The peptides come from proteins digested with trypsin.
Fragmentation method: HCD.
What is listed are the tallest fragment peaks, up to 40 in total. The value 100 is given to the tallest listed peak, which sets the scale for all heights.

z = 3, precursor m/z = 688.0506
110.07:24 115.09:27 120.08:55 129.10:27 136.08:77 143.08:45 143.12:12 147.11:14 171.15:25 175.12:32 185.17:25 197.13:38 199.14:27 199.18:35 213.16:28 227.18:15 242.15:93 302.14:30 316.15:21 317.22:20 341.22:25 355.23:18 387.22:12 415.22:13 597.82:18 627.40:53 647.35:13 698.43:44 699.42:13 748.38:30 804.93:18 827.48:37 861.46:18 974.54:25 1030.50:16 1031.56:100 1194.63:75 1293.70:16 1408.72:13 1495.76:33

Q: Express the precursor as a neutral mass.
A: 2061.130 Da; that is (m/z − 1.00728) times 3.

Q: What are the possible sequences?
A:
* AAVVLISDVYGFEAPNLRK [secure, 99%]

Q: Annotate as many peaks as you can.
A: a2 = 115.09, immonium F = 120.08, y1-H2O = 129.10, immonium Y = 136.08, b2 = 143.08, y1 = 147.11, int(VV-CO) = 171.15, int(VL-CO) = 185.17, int(VV) = 199.14, int(LI-CO) = 199.18, int(VL) = 213.16, int(LI) = 227.18, b3 = 242.15, int(SDV) = 302.14, int(ISD) = 316.15, b4 = 341.22, int(ISDV) = 415.22, y10 2+ = 597.82, y5 = 627.40, y11 2+ = 647.35, y6 = 698.43, y13 2+ = 748.38, y14 2+ = 804.93, y7 = 827.48, y15 2+ = 861.46, y8 = 974.54, y10 = 1194.63, y11 = 1293.70, y12 = 1408.72, y13 = 1495.76

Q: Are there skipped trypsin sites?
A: Yes: after R18 (1 in all).

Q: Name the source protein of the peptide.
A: Dienelactone hydrolase domain-containing protein (LOC123054933, A0A3B5Y2F9), residues 41 to 59; the same sequence is also encoded elsewhere (other genes: 1).

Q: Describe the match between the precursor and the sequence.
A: Using the theoretical m/z of 688.0492, one obtains an error of +2.0 ppm.

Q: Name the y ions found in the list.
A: y1, y5, y6, y7, y8, y10, y11, y12, y13, y14 and y15.